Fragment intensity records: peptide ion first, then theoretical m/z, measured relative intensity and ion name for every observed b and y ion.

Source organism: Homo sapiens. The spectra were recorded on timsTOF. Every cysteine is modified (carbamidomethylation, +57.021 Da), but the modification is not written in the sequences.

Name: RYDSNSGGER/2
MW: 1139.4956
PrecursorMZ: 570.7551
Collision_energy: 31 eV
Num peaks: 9
435.20 30 b3
619.28 41 y6
636.27 42 b5
706.31 50 y7
723.31 57 b6
780.33 48 b7
821.34 69 y8
837.35 15 b8
966.39 100 b9

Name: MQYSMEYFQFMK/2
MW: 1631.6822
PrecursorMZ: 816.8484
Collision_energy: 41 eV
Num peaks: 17
260.11 63 b2
423.17 73 b3
425.22 76 y3
510.20 53 b4
553.28 100 y4
641.24 7 b5
700.35 61 y5
770.28 37 b6
863.41 66 y6
933.35 33 b7
992.45 61 y7
1080.42 8 b8
1123.50 40 y8
1208.48 20 b9
1210.53 18 y9
1355.54 40 b10
1373.59 21 y10

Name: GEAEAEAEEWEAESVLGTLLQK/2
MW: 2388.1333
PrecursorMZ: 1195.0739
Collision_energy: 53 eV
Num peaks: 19
258.11 76 b3
275.17 74 y2
387.15 66 b4
388.26 66 y3
458.19 60 b5
501.34 21 y4
587.23 60 b6
602.39 30 y5
658.27 60 b7
659.41 100 y6
772.49 70 y7
787.31 62 b8
871.56 56 y8
916.35 90 b9
958.59 64 y9
1087.64 73 y10
1102.43 31 b10
1158.67 63 y11
1287.72 50 y12

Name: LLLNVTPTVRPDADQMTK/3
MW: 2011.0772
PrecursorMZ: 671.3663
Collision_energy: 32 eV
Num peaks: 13
227.18 69 b2
340.26 42 b3
454.30 38 b4
507.26 33 y4
553.37 62 b5
654.42 49 b6
679.84 58 y12^2
730.36 70 y13^2
779.90 86 y14^2
836.92 100 y15^2
852.52 14 b8
893.46 42 y16^2
950.00 56 y17^2

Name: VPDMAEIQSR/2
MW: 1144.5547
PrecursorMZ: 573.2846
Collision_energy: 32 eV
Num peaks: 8
390.21 95 y3
503.29 57 y4
632.34 58 y5
643.28 66 b6
703.37 100 y6
834.41 50 y7
949.44 70 y8
1046.49 10 y9

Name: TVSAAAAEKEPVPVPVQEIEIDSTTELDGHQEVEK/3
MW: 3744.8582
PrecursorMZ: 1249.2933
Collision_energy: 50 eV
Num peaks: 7
375.22 76 y3
501.27 36 b6
736.85 86 y13^2
826.41 23 y7
1080.08 78 b21^2
1181.11 100 b23^2
1350.73 46 b14

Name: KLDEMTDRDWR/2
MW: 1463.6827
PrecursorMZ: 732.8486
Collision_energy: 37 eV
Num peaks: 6
361.20 100 y2
486.26 50 b4
632.33 43 y4
833.37 25 b7
979.44 30 y7
1104.50 18 b9

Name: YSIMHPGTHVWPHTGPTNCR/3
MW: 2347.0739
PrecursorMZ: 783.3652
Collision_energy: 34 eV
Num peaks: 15
520.24 95 y9^2
562.27 68 b10^2
632.29 29 b5
647.29 95 y5
655.31 51 b11^2
704.31 55 y6
729.34 100 b6
772.37 59 b13^2
851.40 59 b15^2
858.90 39 y15^2
927.43 30 y16^2
942.42 44 y8
1123.54 57 b10
1309.61 9 b11
1324.62 49 y11

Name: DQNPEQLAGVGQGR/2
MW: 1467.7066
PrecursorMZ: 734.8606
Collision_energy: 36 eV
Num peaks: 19
244.09 58 b2
358.14 63 b3
360.20 22 y3
417.22 78 y4
516.29 20 y5
573.31 43 y6
584.23 27 b5
644.35 99 y7
712.29 33 b6
757.43 100 y8
825.37 35 b7
885.49 63 y9
896.41 36 b8
953.43 52 b9
1014.53 36 y10
1052.50 27 b10
1109.52 28 b11
1111.59 36 y11
1237.58 35 b12